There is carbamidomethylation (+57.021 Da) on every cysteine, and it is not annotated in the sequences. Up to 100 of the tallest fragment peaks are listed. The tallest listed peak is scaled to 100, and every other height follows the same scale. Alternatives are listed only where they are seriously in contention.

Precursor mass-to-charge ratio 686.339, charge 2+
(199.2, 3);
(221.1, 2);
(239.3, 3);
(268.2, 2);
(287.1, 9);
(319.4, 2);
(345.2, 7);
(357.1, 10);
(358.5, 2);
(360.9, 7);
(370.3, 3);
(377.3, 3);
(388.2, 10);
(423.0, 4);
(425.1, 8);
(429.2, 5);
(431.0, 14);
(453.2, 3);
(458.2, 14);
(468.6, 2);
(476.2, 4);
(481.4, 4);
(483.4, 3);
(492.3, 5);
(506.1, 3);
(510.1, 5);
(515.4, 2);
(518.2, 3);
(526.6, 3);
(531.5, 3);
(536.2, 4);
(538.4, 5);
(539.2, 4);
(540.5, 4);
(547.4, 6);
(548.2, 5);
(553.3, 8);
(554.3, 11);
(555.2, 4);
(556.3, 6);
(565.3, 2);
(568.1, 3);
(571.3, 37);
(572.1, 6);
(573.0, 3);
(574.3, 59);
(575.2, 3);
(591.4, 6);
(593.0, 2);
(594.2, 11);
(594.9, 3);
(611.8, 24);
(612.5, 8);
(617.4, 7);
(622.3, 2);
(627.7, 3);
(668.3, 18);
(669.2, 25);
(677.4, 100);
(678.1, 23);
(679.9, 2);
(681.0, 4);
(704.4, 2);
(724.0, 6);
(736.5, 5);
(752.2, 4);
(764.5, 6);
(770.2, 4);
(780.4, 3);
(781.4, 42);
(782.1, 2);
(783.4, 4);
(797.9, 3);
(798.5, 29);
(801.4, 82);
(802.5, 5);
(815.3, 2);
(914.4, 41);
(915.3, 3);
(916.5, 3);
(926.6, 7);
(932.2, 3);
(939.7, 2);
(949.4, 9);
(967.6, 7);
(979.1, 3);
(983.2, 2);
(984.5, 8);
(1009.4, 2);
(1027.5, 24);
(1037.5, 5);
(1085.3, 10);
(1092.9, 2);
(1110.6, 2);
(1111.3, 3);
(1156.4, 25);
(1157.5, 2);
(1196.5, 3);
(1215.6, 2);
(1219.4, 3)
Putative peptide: TNELLNLWTHM - 99%
Matched intensity: 68%
Cleavages seen: 8 of 10
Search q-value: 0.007
Observed mass: 1370.663 Da
Cleavage: one end was not made by the enzyme
Order taken from the database: T1-N2, N6-L7
Marked peaks: 287.1 is y2, 345.2 is b3, 388.2 is y3, 458.2 is b4, 553.3 is b5-H2O, 554.3 is b5-NH3, 555.2 is b5-NH3 iso1, 571.3 is b5, 572.1 is b5 iso1, 574.3 is y4, 575.2 is y4 iso1, 611.8 is b10 2+, 668.3 is b6-NH3, 669.2 is y5-H2O, 677.4 is p-H2O 2+, 678.1 is p-NH3 2+, 780.4 is b7-H2O, 781.4 is b7-NH3, 798.5 is b7, 801.4 is y6, 802.5 is y6 iso1, 914.4 is y7, 915.3 is y7 iso1, 967.6 is b8-NH3, 984.5 is b8, 1027.5 is y8, 1156.4 is y9, 1157.5 is y9 iso1

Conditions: The origin of the sample is Arabidopsis thaliana. The sample: material: leaf; extract: anti-Myc immunoprecipitate, SDS-PAGE gel band. Cleaved with trypsin. Instrument: LTQ Orbitrap; fragmentation: CID. Fragments were measured at unit resolution, so match them within 0.5 m/z.